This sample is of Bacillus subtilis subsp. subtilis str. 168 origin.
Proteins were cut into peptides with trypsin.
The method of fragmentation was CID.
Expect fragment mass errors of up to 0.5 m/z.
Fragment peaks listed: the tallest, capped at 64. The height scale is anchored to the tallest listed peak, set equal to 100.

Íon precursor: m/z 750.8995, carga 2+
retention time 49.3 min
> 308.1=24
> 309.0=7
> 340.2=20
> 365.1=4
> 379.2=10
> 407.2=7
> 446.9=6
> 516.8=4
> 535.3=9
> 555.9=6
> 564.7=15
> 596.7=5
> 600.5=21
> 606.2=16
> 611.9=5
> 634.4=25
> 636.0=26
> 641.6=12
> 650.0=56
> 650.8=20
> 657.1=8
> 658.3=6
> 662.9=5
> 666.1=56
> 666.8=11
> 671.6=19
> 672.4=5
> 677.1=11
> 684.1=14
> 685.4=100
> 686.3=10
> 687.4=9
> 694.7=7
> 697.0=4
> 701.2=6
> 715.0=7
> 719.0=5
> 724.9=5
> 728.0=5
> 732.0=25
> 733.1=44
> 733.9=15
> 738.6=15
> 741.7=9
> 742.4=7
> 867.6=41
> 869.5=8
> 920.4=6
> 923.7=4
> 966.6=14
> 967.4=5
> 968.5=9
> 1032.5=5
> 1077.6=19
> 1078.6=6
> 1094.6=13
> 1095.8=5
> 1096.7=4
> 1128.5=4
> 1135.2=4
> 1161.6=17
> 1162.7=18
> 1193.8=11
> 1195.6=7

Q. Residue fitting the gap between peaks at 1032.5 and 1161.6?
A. Taking the difference yields 129.1, in agreement with glutamate (E), residue mass 129.0.

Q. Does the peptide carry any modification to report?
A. Nope.

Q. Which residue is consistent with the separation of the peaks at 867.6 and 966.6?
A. Measured gap 99.0 versus residue mass 99.1: a match to valine (V).

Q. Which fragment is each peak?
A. 340.2 y3 +HAL, 867.6 y8, 966.6 y9 +V, 1094.6 y10 +Q, 1193.8 y11 +V, 666.1 y12²⁺ +H, 308.1 b3 +VAH, 407.2 b4 +V, 535.3 b5 +Q, 634.4 b6 +V, 1032.5 b10, 1161.6 b11 +E, 650.0 b12²⁺ +H, 685.4 b13²⁺ +A, 1077.6 y10-NH3, 379.2 a4, 967.4 y9 iso1, 1078.6 y10-NH3 iso1, 1095.8 y10 iso1

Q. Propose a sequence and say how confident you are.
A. VAHVQVGNNLEHAL [0.99]

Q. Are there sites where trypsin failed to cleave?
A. None were missed.

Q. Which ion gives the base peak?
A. The ion b13²⁺ accounts for m/z 685.4: the first 13 residues (VAHVQVGNNLEHA), charge 2+.